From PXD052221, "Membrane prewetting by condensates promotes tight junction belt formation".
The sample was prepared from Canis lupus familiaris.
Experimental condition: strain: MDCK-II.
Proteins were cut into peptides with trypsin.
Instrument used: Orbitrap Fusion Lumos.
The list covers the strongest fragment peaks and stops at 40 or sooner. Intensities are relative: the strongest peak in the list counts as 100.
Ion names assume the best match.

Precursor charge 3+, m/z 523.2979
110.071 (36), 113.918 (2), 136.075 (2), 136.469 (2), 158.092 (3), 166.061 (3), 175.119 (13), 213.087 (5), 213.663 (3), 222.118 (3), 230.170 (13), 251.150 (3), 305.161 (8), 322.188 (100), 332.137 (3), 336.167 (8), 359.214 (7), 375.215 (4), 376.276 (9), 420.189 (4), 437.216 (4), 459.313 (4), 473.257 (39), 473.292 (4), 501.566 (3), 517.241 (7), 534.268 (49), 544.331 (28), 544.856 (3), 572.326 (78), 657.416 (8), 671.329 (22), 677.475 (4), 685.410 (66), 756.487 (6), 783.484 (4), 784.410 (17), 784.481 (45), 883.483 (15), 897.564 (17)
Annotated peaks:
175.119,y1
322.188,y2
437.216,y3
534.268,y4
671.329,y5
336.167,y5++
784.410,y6
883.483,y7
359.214,b1
473.257,b2
572.326,b3
685.410,b4
784.481,b5
897.564,b6
158.092,y1-NH3
305.161,y2-NH3
420.189,y3-NH3
517.241,y4-NH3
544.331,a3
657.416,a4
756.487,a5
213.087,int. PD
251.150,int. IH
110.071,H immonium
230.170,cleaved tag
Rank 1: (tmt)-ENVIVIHPDFR, 0.99
Mods: a TMT 6/10/11-plex tag on the N-terminus
Chemical formula: C69[13C]4H115N18[15N]O19
Calculated monoisotopic mass: 1566.8721 Da
Precursor mass error: -0.2 ppm
Explained intensity: 92%
Measured neutral mass: 1566.872 Da
Residues the ladder does not order: none